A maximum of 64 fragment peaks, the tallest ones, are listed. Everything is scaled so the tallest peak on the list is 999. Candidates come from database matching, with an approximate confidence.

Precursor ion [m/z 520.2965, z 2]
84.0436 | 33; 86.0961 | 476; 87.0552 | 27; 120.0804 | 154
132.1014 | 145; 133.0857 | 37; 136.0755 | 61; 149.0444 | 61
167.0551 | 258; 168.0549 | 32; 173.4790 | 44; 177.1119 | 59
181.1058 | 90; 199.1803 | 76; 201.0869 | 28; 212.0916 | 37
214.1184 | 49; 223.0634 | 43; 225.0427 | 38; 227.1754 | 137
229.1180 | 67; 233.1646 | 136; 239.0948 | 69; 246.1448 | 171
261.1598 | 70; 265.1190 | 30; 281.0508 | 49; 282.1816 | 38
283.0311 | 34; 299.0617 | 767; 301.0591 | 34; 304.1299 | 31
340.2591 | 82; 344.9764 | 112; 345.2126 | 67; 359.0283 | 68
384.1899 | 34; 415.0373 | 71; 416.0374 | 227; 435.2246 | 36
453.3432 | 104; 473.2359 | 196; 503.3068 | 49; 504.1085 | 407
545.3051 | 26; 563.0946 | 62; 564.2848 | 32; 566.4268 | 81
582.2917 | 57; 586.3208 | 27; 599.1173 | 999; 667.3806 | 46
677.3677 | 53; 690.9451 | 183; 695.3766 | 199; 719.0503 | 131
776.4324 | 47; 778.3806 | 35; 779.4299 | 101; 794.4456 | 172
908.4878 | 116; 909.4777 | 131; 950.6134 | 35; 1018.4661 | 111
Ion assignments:
y1 +I: 132.1014
y2 +N: 246.1448
y3 +V: 345.2126
y7: 779.4299
b2 +FI: 261.1598
b5 +YTG: 582.2917
b6 +I: 695.3766
b7 +V: 794.4456
b8 +N: 908.4878
y2-17: 229.1180
b5-18: 564.2848
b6-18: 677.3677
b7-18: 776.4324
a2: 233.1646
a6: 667.3806
IYTG internal: 435.2246
immonium L/I: 86.0961
immonium N: 87.0552
immonium F: 120.0804
immonium Y: 136.0755
Suggested sequence: FIYTGIVNI
Confidence: almost certain
Other candidates: none
Mods: none | Precursor error: +3.3 ppm | Share of listed intensity explained: 30% | Species: Homo sapiens | Neutral mass: 1038.578 Da

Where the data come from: Sample origin: Homo sapiens. Sample conditions: run type: fraction series; strain: SK-N-MC expressing HLA-A*02:01; material: cells; health: Ewing sarcoma; treatment: untreated; extract: HLA class I peptides (bb7.2 immunoprecipitation); fraction: 3. The peptides were not produced by a protease digestion step. Acquisition instrument: Orbitrap Fusion.